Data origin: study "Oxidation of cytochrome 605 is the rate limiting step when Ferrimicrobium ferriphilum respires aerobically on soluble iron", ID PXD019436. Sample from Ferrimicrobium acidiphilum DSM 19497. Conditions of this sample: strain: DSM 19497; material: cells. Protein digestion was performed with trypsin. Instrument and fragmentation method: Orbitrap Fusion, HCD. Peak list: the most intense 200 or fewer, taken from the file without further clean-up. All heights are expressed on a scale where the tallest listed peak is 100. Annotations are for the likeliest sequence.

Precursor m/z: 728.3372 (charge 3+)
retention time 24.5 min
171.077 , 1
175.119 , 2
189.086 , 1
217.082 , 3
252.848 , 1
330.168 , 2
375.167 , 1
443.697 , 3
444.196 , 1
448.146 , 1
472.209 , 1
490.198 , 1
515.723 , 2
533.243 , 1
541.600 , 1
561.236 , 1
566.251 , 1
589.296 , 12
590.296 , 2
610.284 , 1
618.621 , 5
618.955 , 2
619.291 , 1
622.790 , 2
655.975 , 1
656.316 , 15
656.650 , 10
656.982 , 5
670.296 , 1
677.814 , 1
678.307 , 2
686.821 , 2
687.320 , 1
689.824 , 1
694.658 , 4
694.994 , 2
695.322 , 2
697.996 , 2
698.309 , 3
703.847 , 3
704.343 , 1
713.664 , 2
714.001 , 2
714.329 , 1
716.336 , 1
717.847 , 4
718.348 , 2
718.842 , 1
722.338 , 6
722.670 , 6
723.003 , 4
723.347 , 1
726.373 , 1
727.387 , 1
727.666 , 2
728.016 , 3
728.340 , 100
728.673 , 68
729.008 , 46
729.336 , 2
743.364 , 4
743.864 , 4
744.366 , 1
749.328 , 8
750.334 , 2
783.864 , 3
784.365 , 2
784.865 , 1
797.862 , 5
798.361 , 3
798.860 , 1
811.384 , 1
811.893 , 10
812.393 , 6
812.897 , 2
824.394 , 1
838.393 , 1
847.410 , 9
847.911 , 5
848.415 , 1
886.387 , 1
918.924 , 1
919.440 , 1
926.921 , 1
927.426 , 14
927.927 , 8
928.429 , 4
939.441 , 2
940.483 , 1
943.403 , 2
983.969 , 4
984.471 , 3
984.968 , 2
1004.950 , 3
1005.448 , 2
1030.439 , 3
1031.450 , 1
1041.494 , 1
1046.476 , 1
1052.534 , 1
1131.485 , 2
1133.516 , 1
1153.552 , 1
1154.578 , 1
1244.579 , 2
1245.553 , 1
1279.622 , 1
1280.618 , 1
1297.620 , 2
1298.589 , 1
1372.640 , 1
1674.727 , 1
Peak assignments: 175.119 is y1, 189.086 is a2, 217.082 is b2, 330.168 is b3, 375.167 is y6^2, 443.697 is y7^2, 444.196 is y7^2 iso1, 472.209 is y8^2, 490.198 is b4, 515.723 is y9^2, 533.243 is a5, 561.236 is b5, 566.251 is y10^2, 589.296 is y5, 590.296 is y5 iso1, 618.621 is y16^3, 618.955 is y16^3 iso1, 619.291 is y16^3 iso2, 622.790 is y11^2, 656.316 is y17^3, 656.650 is y17^3 iso1, 656.982 is y17^3 iso2, 677.814 is y12-H2O^2, 678.307 is y12-NH3^2, 686.821 is y12^2, 687.320 is y12^2 iso1, 694.658 is y18^3, 694.994 is y18^3 iso1, 717.847 is b13^2, 718.348 is b13^2 iso1, 722.338 is precursor-H2O^3, 722.670 is precursor-H2O^3 iso1, 723.003 is precursor-H2O^3 iso2, 728.340 is precursor^3, 728.673 is precursor^3 iso1, 729.008 is precursor^3 iso2, 729.336 is precursor^3 iso3, 743.364 is y13^2, 743.864 is y13^2 iso1, 744.366 is y13^2 iso2, 749.328 is y6, 750.334 is y6 iso1, 797.862 is b14^2, 798.361 is b14^2 iso1, 798.860 is b14^2 iso2, 811.384 is b7, 811.893 is y14^2, 812.393 is y14^2 iso1, 812.897 is y14^2 iso2, 847.410 is y15^2, 847.911 is y15^2 iso1, 848.415 is y15^2 iso2, 886.387 is y7, 918.924 is y16-NH3^2, 927.426 is y16^2, 927.927 is y16^2 iso1, 928.429 is y16^2 iso2, 939.441 is b8, 943.403 is y8, 983.969 is y17^2, 984.471 is y17^2 iso1, 984.968 is y17^2 iso2, 1004.950 is b18^2, 1005.448 is b18^2 iso1, 1030.439 is y9, 1031.450 is y9 iso1, 1041.494 is y18^2, 1052.534 is b9, 1131.485 is y10, 1244.579 is y11, 1279.622 is b12-H2O, 1280.618 is b12-H2O iso1, 1297.620 is b12, 1372.640 is y12, 1674.727 is b15-NH3
Proposed peptide: TDIC(+57.02)AHLQLTSGHC(+57.02)PTTDR
ID confidence: 0.99
Modifications: carbamidomethylation on C4 and carbamidomethylation on C14
Chemical formula: C88H143N29O32S2
Theoretical neutral mass: 2181.9895 Da
Backbone bonds with an ion: 15 of 18
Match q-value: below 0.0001
Protein: FtsX-like permease family protein (FEAC_14960, A0A0D8FUV1)
Protein's organism: Ferrimicrobium acidiphilum